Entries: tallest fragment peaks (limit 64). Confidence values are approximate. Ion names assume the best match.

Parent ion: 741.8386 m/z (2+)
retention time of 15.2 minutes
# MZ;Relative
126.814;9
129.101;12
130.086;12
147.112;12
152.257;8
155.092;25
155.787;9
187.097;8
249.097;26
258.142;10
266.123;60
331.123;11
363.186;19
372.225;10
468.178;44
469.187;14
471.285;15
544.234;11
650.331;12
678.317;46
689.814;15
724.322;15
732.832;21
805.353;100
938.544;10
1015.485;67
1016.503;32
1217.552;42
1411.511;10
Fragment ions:
mz,ion
129.101,y(1)-H2O
130.086,y(1)-NH3
147.112,y(1)
249.097,b(2)-NH3
258.142,y(2)-H2O
266.123,b(2)
331.123,int. QSD
363.186,y(3)
468.178,b(4)
678.317,b(6)
732.832,precursor-H2O^2+
805.353,y(7)
1015.485,y(9)
1217.552,y(11)
Peptide: HQSDPIPTEDSEK, 0.90
Modified residues: none
Calculated monoisotopic mass: 1481.6634 Da
Precursor error: -0.5 ppm
Explained intensity: 70%
From protein: Skp1-related protein (skr-2, G5EDD8)
Residues: 79-91

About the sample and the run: Organism: Caenorhabditis elegans. Immunoprecipitation-mass spectrometry was used to identify protein components of PGL granules in heat-stressed Caenorhabditis elegans embryos. GFP::PGL-3 was pulled down with GFP-Trap beads from extracts of embryos grown at 26 °C and compared with a GFP-only control pull-down. Conditions of this sample: material: embryos; treatment: heat stress (26 °C); extract: GFP-Trap immunoprecipitation. For digestion, trypsin was used. For these measurements the instrument was Orbitrap Exploris 480 and fragmentation was done by HCD.